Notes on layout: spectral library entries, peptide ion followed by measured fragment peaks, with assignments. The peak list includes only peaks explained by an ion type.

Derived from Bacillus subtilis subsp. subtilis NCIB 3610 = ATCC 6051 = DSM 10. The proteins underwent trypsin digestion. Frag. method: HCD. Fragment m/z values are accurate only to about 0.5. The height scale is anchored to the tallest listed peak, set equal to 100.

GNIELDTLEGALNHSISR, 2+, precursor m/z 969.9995
```
257.2,23 <a3>
262.1,25 <y2>
285.1,56 <b3>
375.3,15 <y3>
386.2,19 <a4>
397.2,24 <b4-NH3>
414.1,47 <b4>
415.1,12 <b4 iso1>
462.2,38 <y4>
510.2,12 <b5-NH3>
527.2,19 <b5>
599.1,33 <y5 or y11^2+>
706.9,16 <y13^2+>
713.3,30 <y6>
725.3,12 <b7-H2O>
743.3,19 <b7>
763.5,16 <y14^2+>
826.5,36 <y7>
828.0,21 <y15^2+>
856.4,9 <b8>
884.6,10 <y16^2+>
897.4,18 <y8>
941.4,59 <y17^2+>
954.5,98 <y9>
1065.5,10 <y10-H2O>
1083.5,100 <y10>
1196.6,43 <y11>
1197.7,19 <y11 iso1>
```
Confidence in the match: 99%